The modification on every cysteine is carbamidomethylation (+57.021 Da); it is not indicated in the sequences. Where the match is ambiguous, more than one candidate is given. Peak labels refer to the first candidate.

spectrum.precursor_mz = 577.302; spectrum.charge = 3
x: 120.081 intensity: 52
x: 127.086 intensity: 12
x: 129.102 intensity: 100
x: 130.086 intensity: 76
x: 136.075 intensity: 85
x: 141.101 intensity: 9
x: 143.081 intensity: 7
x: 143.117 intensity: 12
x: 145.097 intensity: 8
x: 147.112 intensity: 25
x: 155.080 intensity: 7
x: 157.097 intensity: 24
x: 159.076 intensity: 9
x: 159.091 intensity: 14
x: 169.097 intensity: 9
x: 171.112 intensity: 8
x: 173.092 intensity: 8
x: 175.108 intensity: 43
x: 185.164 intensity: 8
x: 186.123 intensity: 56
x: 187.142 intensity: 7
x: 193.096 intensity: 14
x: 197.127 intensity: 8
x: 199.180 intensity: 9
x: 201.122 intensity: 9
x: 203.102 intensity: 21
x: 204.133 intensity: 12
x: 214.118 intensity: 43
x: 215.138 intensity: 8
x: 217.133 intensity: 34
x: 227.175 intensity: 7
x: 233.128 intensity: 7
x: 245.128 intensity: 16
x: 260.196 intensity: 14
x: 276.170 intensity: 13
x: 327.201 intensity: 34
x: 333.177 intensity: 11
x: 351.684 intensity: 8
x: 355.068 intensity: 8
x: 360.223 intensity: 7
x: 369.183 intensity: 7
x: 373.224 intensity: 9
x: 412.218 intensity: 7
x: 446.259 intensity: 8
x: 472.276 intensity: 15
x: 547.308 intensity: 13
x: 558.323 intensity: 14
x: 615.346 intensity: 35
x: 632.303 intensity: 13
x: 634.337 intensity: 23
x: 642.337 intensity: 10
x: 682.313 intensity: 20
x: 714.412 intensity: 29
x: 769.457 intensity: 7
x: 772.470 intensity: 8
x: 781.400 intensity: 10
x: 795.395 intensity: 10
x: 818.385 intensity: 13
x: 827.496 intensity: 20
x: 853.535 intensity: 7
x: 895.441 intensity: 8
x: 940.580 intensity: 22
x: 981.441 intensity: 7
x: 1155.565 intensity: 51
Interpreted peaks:
y1	147.112
y3	333.177
y4	446.259
y5	547.308
y6	634.337
y7	781.400
y8	895.441
y10	1155.565
y11^2	642.337
b2	203.102
y1-H2O	129.102
y1-NH3	130.086
a2	175.108
int(PFK)	373.224
F immonium	120.081
Y immonium	136.075
Leading candidate: TTPFKPYNFSTLGEK
How sure: high
Other candidates: none in contention
PTMs: none | Chemical formula: C81H120N18O24 | Bonds covered: 10 of 14 | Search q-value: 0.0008 | From protein: phenylalanine--tRNA ligase (PTTT1_LOCUS27615, A0A8J9S8V4) | Order not fixed by the main ion series: P3-F4, P6-Y7, G13-E14
Apparently also in the isolation window: NVLLVGPTGVGK (2+, m/z 577.35): y2 204.133, b2 214.118, b3 327.201, y4 360.223, y6 558.323, y7 615.346, y8 714.412, y9 827.496, y10 940.580

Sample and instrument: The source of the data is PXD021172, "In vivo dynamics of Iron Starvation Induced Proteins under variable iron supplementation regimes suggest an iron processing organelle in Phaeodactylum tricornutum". The sample comes from Phaeodactylum tricornutum. Conditions of this sample: material: cells. The digest was prepared with trypsin. The instrument in this experiment was Q Exactive Plus.